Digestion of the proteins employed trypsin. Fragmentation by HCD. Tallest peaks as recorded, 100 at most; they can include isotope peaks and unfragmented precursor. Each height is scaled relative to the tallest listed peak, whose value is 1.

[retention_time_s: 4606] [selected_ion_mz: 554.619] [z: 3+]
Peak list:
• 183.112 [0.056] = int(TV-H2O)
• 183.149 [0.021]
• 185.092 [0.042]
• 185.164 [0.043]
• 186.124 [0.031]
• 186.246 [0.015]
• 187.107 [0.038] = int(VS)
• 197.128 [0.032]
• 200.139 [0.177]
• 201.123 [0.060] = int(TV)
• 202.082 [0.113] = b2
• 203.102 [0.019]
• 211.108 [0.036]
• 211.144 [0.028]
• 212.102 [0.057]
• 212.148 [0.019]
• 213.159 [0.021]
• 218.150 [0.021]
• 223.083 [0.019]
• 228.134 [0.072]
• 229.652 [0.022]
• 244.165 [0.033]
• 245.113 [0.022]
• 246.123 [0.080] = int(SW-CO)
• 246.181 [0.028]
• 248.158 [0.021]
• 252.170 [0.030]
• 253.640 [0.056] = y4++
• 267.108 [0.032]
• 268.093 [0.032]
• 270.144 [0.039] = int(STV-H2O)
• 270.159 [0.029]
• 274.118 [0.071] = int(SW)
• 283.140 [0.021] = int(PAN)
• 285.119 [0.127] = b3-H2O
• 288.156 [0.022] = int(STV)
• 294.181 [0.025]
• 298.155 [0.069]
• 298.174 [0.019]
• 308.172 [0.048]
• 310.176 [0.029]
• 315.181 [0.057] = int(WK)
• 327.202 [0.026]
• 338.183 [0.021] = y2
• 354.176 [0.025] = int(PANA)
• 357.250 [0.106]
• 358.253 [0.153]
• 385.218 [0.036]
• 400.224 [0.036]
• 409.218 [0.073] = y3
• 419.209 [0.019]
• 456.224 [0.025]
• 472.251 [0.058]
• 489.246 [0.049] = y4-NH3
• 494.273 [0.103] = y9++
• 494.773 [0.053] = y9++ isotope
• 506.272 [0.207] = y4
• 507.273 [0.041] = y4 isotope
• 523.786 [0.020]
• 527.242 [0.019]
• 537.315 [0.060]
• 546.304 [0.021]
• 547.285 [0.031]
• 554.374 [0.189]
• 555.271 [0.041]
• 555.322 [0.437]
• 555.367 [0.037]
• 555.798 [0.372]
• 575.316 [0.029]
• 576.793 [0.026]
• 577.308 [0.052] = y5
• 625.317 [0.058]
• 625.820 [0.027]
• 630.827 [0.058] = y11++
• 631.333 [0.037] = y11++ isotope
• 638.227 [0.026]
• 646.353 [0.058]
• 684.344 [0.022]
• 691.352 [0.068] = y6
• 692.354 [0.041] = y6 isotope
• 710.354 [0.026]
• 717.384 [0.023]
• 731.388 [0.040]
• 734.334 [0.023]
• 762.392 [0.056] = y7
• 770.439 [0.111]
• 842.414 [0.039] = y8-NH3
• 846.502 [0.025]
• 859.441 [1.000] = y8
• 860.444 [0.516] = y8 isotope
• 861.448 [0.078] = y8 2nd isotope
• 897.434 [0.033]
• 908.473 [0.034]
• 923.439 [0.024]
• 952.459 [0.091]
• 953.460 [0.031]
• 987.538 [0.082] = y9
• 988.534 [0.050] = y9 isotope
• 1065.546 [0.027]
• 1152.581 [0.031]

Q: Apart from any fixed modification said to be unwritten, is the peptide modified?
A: No, nothing to report.

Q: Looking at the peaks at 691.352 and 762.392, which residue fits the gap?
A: The residue matching the gap of 71.040 is alanine (A), residue mass 71.037.

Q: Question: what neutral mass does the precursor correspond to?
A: 1660.835 Da, calculated as (m/z − 1.00728) × 3.

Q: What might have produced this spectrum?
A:
  NSTVSWKPANAPAYR - confident, 99%
Likely co-fragmented peptide: NIVSPSIGNATHPAER (3+, m/z 554.96): b2 at 228.134, b3 at 327.202, y4 at 472.251, y6 at 710.354, y9 at 952.459, y10 at 1065.546, y11 at 1152.581